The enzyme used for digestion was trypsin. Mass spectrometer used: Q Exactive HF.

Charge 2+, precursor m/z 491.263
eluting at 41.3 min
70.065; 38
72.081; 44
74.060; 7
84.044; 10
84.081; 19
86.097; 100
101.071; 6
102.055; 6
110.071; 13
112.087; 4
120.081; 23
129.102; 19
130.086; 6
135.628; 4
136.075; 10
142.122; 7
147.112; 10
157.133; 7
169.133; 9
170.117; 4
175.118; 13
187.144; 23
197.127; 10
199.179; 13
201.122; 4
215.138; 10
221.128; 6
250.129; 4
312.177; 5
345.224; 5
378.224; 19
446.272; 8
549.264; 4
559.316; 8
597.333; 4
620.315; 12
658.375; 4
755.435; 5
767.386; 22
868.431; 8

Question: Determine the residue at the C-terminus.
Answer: R, arginine.

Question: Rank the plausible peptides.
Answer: {"ITFC[+71.0371]TGIR": "high, 99%"}

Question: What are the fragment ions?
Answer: 175.118 is y1 | 345.224 is y3 | 446.272 is y4 | 620.315 is y5 | 767.386 is y6 | 868.431 is y7 | 215.138 is b2 | 197.127 is b2-H2O | 187.144 is a2 | 74.060 is immonium T | 86.097 is immonium L/I | 112.087 is immonium R-NH3 | 120.081 is immonium F

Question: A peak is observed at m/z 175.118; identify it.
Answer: The annotation at m/z 175.118 is y1, which stands for the last residue (R), charge 1+.

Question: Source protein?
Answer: 26S proteasome non-ATPase regulatory subunit 4 (PSMD4, Q58DA0), residues 84 to 91.

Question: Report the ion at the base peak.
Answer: That's immonium L/I at m/z 86.097, in other words the immonium ion of leucine or isoleucine.